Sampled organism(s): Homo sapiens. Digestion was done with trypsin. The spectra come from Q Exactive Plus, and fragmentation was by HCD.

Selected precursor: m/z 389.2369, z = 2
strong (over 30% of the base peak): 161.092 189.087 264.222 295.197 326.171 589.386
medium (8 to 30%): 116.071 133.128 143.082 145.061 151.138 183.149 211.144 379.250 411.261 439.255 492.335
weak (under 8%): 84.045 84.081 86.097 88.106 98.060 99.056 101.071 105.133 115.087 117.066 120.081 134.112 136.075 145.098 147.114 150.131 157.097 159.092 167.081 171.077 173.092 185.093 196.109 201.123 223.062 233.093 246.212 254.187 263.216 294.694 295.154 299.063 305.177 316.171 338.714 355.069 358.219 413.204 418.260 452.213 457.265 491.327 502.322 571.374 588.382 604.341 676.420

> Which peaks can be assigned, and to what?
86.097 imm. L/I
133.128 y1-H2O
134.112 y1-NH3
151.138 y1
157.097 int. SP-CO
161.092 a2
167.081 int. SP-H2O
171.077 b2-H2O
183.149 int. PL-CO
185.093 int. SP
189.087 b2
211.144 int. PL
246.212 y2-H2O
264.222 y2
295.197 y5++
326.171 int. PLD
338.714 y6++
379.250 y3
413.204 int. SPLD
439.255 int. PLDL
492.335 y4
571.374 y5-H2O
589.386 y5
676.420 y6

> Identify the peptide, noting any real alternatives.
TSPLDLK(+4.03)
Confidence: 99%

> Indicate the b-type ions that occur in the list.
b2.

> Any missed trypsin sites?
It has none.